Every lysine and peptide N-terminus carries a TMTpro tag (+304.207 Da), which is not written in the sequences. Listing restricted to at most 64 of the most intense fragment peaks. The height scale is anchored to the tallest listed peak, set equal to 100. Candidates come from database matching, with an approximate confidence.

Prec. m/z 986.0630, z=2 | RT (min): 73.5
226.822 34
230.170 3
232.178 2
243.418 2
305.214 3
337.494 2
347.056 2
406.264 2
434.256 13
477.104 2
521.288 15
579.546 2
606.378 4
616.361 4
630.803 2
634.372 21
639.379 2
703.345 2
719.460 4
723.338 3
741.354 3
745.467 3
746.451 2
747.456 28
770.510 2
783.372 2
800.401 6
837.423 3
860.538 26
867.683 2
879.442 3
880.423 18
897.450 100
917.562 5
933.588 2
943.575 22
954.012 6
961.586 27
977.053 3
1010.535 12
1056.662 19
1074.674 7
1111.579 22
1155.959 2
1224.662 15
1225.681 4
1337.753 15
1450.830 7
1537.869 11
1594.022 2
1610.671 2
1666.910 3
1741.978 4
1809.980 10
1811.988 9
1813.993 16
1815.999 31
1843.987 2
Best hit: ESILLTIPPGSQAGQR
Certainty: 99%
Other possibilities: none found
Matched intensity: 71%
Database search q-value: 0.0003
Observed mass: 1970.111 Da
Order taken from the database: G10-R16
Matched peaks:
226.822 34 ?
230.170 3 ?
232.178 2 ?
243.418 2 ?
305.214 3 tag ion
337.494 2 ?
347.056 2 ?
406.264 2 a1
434.256 13 b1
477.104 2 ?
521.288 15 b2
579.546 2 ?
606.378 4 a3
616.361 4 b3-H2O
630.803 2 ?
634.372 21 b3
639.379 2 ?
703.345 2 y7
719.460 4 a4
723.338 3 ?
741.354 3 ?
745.467 3 ?
746.451 2 ?
747.456 28 b4
770.510 2 ?
783.372 2 y8-NH3
800.401 6 y8
837.423 3 ?
860.538 26 b5
867.683 2 ?
879.442 3 y9-H2O
880.423 18 y9-NH3
897.450 100 y9
917.562 5 ?
933.588 2 a6
943.575 22 b6-H2O
954.012 6 ?
961.586 27 b6
977.053 3 prec-H2O++
1010.535 12 y10
1056.662 19 b7-H2O
1074.674 7 b7
1111.579 22 y11
1155.959 2 ?
1224.662 15 y12
1225.681 4 ?
1337.753 15 y13
1450.830 7 y14
1537.869 11 y15
1594.022 2 ?
1610.671 2 ?
1666.910 3 ?
1741.978 4 ?
1809.980 10 ?
1811.988 9 ?
1813.993 16 ?
1815.999 31 ?
1843.987 2 ?

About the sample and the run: Proteins were digested with trypsin. These spectra were measured on Orbitrap Fusion Lumos.